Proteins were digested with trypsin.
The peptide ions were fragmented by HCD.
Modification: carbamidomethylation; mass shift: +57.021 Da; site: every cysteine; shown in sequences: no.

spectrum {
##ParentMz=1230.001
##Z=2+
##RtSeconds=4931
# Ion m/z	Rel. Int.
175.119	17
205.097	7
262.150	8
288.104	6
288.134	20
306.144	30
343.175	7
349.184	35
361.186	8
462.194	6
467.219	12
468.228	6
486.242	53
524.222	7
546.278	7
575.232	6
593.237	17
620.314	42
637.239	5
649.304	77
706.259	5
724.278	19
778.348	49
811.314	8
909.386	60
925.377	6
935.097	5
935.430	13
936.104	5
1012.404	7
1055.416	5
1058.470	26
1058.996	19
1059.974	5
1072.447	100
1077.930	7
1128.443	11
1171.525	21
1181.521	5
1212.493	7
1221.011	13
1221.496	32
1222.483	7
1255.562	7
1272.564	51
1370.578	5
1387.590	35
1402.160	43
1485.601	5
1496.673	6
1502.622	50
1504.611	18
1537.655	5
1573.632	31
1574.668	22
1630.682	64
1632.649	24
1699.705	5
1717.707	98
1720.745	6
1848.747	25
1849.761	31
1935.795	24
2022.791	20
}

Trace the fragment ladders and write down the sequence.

Neutral mass 2457.987 Da (precursor m/z 1230.001, 2+).

The y series goes from the C-terminus, and its starting value is water plus a proton (19.018):
y1 175.119: +156.101 = R
y2 262.150: +87.031 = S
y3 349.184: +87.034 = S
y4 486.242: +137.058 = H
y5 649.304: +163.062 = Y
y6 778.348: +129.044 = E
y7 909.386: +131.038 = M
y8 1072.447: +163.061 = Y
y9 1171.525: +99.078 = V
y10 1272.564: +101.039 = T
y11 1387.590: +115.026 = D
y12 1502.622: +115.032 = D
y ion 1630.682: +128.060 = maybe Q, or A + G; order not shown
y ion 1717.707: +87.025 = S
y ion 1848.747: +131.040 = M
y ion 1935.795: +87.048 = S
Whole peptide (MH+) minus the last y ion: 523.20 = an open gap

b-ion ladder, read starting at the N-terminus, from a single proton (1.007):
b2 205.097: +204.090 = maybe F + G; order not shown
b3 306.144: +101.047 = T
b5 524.222: +218.078 = maybe A + M(+15.99), or M + S; order not shown

What the steps support is [204.090 Da]T[218.078 Da]SMS[128.060 Da]DDTVYMEYHSSR; they leave the rest open.

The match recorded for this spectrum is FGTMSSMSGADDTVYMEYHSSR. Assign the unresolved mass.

204.090: FG, 204.090 by calculation
218.078: MS, 218.073 by calculation
128.060: GA, 128.059 by calculation
Its calculated mass is 2457.988 Da, and the precursor gives 2457.987.

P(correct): 99%
What each peak is: y8 (1072.447) | y15 (1717.707) | y5 (649.304) | y14 (1630.682) | y7 (909.386) | y4 (486.242) | y10 (1272.564) | y12 (1502.622) | y6 (778.348) | y3 (349.184) | y11 (1387.590) | precursor-NH3²⁺ (1221.496) | y16 M+1 (1849.761) | b3 (306.144) | y16 (1848.747) | y17 (1935.795) | y9 (1171.525) | y18 (2022.791) | b3-H2O (288.134) | b7-H2O (724.278) | b6-H2O (593.237) | y1 (175.119) | precursor-H2O²⁺ (1221.011) | b8-H2O (811.314) | y2 (262.150) | b5 (524.222) | b2 (205.097) | y4-H2O (468.228) | y15-H2O (1699.705) | y12-NH3 (1485.601) | y8-NH3 (1055.416) | y11-NH3 (1370.578)